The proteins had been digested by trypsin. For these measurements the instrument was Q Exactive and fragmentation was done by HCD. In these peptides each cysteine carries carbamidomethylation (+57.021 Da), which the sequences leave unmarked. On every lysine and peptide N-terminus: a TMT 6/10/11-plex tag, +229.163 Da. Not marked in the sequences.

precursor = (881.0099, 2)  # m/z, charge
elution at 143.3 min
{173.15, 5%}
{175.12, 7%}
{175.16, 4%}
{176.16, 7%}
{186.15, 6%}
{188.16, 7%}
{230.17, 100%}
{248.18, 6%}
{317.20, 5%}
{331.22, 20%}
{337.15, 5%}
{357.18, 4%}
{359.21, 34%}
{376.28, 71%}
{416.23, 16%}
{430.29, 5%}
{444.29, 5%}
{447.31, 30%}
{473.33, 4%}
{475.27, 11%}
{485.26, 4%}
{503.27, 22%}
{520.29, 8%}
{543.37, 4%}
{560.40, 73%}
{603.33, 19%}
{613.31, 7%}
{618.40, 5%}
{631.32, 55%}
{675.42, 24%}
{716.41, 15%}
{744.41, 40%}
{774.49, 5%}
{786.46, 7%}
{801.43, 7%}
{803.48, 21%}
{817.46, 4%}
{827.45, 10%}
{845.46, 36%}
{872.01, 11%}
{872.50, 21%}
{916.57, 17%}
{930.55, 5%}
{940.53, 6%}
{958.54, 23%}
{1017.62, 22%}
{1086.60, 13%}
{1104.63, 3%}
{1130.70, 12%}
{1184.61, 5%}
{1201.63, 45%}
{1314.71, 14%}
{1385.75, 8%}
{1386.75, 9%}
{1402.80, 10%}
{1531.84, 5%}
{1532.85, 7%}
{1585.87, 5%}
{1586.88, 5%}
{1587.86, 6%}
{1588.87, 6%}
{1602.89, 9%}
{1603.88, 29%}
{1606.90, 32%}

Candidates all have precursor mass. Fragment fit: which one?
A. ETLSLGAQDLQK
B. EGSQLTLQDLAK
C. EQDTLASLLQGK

EGSQLTLQDLAK, labeled B. The counts of b and y ions that match are 4 for A, 20 for B and 4 for C.

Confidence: 99%
Peak identities: {"whole tag": 230.17, "y3": 560.40, "y1": 376.28, "b4": 631.32, "b9": 1201.63, "b5": 744.41, "b6": 845.46, "b1": 359.21, "y2": 447.31, "y4": 675.42, "b7": 958.54, "y7": 1017.62, "b3": 503.27, "p-17^2+": 872.50, "y5": 803.48, "a1": 331.22, "a4": 603.33, "y6": 916.57, "b2": 416.23, "a5": 716.41, "b10": 1314.71, "b8": 1086.60, "y8": 1130.70, "p-18^2+": 872.01, "a3": 475.27, "y11": 1402.80, "b6-18": 827.45, "b11 13C": 1386.75, "b11": 1385.75, "y5-17": 786.46, "b4-18": 613.31, "b7-18": 940.53, "a7": 930.55, "y2-17": 430.29, "b9-17": 1184.61, "a6": 817.46, "y3-17": 543.37, "int(LQD)": 357.18, "b3-18": 485.26}